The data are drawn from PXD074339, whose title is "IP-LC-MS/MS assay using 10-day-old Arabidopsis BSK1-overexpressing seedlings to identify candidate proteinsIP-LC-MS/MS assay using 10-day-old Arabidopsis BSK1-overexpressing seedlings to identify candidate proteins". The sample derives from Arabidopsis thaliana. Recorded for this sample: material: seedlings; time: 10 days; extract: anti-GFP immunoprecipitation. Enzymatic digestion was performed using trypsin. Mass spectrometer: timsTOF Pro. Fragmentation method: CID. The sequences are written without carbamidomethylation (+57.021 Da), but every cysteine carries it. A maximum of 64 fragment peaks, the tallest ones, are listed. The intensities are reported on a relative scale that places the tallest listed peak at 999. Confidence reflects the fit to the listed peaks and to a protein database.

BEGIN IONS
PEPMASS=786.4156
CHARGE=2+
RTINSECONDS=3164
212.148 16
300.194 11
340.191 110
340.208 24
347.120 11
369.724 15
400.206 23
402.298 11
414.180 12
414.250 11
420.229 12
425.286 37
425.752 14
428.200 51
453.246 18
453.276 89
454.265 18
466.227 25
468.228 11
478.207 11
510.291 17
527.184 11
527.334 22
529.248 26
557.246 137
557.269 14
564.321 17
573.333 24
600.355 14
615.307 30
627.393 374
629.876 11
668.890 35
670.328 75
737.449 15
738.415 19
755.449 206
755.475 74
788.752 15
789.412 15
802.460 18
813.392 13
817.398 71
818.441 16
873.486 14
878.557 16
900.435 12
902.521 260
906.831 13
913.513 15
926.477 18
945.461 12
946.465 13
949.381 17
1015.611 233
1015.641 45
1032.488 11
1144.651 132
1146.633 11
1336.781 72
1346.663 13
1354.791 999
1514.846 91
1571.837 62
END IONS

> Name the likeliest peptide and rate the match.
GCPIELFQPEILR
P(correct): 99%

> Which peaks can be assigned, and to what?
627.393 -> y5; 755.449 -> y6; 902.521 -> y7; 1015.611 -> y8; 1144.651 -> y9; 1354.791 -> y11; 428.200 -> b4; 557.246 -> b5; 670.328 -> b6; 817.398 -> b7; 945.461 -> b8; 737.449 -> y6-H2O; 738.415 -> y6-NH3; 564.321 -> y9-NH3 2+; 1336.781 -> y11-H2O; 668.890 -> y11-H2O 2+; 400.206 -> a4; 529.248 -> a5; 1571.837 -> p; 340.191 -> int. PIE; 453.276 -> int. PIEL; 946.465 -> b8 13C

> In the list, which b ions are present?
b4, b5, b6, b7 and b8.

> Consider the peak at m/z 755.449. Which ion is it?
The peak at m/z 755.449 is assigned to y6, which represents the last 6 residues (QPEILR), charge 1+.

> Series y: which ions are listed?
y5, y6, y7, y8, y9 and y11.